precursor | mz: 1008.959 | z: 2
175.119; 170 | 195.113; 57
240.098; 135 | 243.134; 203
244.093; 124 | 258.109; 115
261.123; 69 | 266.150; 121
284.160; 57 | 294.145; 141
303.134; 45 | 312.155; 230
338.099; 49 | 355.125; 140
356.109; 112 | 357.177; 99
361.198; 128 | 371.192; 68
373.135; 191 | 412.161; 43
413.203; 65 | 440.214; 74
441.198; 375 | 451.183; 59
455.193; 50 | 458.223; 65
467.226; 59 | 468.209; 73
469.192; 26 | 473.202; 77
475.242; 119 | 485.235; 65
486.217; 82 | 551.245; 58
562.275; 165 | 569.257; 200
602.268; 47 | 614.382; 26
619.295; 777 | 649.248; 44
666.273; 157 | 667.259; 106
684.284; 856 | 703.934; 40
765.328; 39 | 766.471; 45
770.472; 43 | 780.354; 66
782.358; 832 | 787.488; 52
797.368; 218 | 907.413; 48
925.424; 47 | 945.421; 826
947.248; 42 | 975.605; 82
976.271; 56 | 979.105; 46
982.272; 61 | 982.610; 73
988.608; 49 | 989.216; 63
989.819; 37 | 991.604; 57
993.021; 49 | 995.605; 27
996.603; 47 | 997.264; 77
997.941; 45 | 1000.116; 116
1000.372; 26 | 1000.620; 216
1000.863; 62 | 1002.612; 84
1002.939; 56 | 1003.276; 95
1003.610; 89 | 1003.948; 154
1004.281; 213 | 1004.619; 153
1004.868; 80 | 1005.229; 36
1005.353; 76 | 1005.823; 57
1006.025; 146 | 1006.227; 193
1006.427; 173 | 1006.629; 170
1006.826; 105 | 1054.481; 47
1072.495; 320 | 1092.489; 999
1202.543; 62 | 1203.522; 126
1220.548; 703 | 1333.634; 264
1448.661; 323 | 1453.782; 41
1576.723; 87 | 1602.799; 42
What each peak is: 175.119 = y_1+, 361.198 = y_2+, 475.242 = y_3+, 562.275 = y_4+, 619.295 = y_5+, 782.358 = y_6+, 945.421 = y_7+, 1092.489 = y_8+, 1220.548 = y_9+, 1333.634 = y_10+, 1448.661 = y_11+, 1576.723 = y_12+, 312.155 = b_3+, 441.198 = b_4+, 569.257 = b_5+, 684.284 = b_6+, 797.368 = b_7+, 925.424 = b_8+, 1072.495 = b_9+, 602.268 = y_5-NH3+, 765.328 = y_6-NH3+, 1202.543 = y_9-H2O+, 1203.522 = y_9-NH3+, 294.145 = b_3-H2O+, 551.245 = b_5-H2O+, 666.273 = b_6-H2O+, 667.259 = b_6-NH3+, 907.413 = b_8-H2O+, 1054.481 = b_9-H2O+, 284.160 = a_3+, 413.203 = a_4+, 240.098 = int EQ-H2O, 243.134 = int LE, 244.093 = int QD, 258.109 = int EQ, 355.125 = int EQD-H2O, 357.177 = int QDL, 371.192 = int LEQ, 373.135 = int EQD, 458.223 = int SLEQ, 485.235 = int QDLQ, 486.217 = int LEQD
Best candidate: [-17.0265]-QSLEQDLQFYYGSNWR
Match probability: 99%
Formula: C92H125N23O29
Monoisotopic mass: 2015.9014 Da
Backbone bonds with an ion: 13 of 15
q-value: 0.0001
Protein: Heme oxygenase 1 (pbsA1, P72849)
Organism: Synechocystis sp.

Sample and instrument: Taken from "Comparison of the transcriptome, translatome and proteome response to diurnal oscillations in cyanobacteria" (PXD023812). Organism: Synechocystis sp. PCC 6803 substr. GT-I. Sample conditions: strain: PCC 6803 substrain GT-I; material: cells; medium: BG-11; setting: turbidostat photobioreactor, artificial day-night light regime, 7% CO2. Enzyme used for proteolysis: trypsin. Mass spectrometer: Q Exactive HF. Fragmentation method: HCD.